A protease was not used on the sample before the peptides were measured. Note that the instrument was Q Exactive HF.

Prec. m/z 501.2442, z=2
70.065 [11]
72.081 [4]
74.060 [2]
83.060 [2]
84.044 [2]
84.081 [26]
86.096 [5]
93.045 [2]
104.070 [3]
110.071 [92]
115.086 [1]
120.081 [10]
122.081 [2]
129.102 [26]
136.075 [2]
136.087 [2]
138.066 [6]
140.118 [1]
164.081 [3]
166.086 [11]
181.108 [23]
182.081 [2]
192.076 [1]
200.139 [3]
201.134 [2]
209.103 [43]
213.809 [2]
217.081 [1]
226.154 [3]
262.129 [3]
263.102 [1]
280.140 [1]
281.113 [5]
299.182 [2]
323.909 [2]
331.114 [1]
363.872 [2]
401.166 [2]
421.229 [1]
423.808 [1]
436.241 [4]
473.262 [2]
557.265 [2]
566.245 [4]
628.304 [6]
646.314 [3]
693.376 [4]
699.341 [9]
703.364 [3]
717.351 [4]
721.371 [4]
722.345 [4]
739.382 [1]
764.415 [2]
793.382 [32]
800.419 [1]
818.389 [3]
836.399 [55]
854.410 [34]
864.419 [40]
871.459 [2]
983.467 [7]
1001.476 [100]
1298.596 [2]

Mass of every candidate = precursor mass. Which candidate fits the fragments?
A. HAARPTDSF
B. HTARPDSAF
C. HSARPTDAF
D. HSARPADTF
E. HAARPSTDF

Candidate E, HAARPSTDF. A count of matched b and y ions gives 9 for A, 3 for B, 3 for C, 3 for D and 11 for E.

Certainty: almost certain, 99%
Marked peaks:
* 1001.48 = precursor
* 110.07 = imm. H
* 836.40 = b(8)
* 209.10 = b(2)
* 864.42 = y(8)
* 793.38 = y(7)
* 181.11 = a(2)
* 166.09 = y(1)
* 70.07 = imm. P
* 120.08 = imm. F
* 281.11 = y(2)
* 721.37 = b(7)
* 436.24 = b(4)
* 693.38 = a(7)
* 566.25 = y(5)
* 722.35 = y(6)
* 262.13 = b(3)-H2O
* 703.36 = b(7)-H2O
* 818.39 = b(8)-H2O
* 74.06 = imm. T
* 299.18 = internal AAR
* 401.17 = internal PSTD
* 280.14 = b(3)
* 263.10 = y(2)-H2O
* 217.08 = internal TD